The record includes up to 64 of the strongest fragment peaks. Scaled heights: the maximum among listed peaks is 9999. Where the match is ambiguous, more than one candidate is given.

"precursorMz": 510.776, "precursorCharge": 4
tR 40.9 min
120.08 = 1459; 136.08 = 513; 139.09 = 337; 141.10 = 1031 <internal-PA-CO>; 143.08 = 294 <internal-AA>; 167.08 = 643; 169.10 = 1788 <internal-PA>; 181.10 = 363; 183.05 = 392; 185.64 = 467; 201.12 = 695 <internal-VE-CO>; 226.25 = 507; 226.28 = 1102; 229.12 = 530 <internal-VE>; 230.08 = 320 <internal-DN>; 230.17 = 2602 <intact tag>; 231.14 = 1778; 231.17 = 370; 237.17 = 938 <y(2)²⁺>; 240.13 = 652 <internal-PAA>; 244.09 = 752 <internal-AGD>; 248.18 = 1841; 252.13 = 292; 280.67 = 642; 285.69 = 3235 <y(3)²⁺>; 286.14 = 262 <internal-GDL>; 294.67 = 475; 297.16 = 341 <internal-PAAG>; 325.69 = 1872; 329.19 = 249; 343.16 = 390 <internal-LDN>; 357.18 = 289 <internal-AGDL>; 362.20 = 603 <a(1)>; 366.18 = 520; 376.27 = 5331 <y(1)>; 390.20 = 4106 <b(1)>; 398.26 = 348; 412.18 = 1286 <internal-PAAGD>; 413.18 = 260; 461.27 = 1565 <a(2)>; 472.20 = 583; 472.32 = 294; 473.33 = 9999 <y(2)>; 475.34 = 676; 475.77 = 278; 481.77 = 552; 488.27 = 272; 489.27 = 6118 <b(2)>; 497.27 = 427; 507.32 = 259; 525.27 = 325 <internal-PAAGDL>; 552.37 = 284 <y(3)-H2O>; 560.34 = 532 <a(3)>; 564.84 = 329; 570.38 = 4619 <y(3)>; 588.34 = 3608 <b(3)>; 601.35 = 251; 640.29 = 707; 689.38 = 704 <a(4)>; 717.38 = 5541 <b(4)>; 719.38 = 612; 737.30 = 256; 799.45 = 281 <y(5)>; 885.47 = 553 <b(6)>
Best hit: [+229.1629]-C[+57.0215]VVEPAAGDLDNPPK[+229.1629] [confident, 99%]
Modifications: a TMT 6/10/11-plex tag on the N-terminus, carbamidomethylation on C1 and a TMT 6/10/11-plex tag on K15 | Intensity explained: 75% | Organism: Homo sapiens | Precursor neutral mass: 2039.075 Da

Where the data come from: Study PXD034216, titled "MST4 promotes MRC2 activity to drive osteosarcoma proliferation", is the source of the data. organism=Homo sapiens. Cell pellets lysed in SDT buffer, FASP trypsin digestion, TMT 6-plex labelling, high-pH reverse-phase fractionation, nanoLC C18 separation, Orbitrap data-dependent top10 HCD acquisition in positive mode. The peptides result from digestion with trypsin. Setup: Orbitrap Fusion, HCD.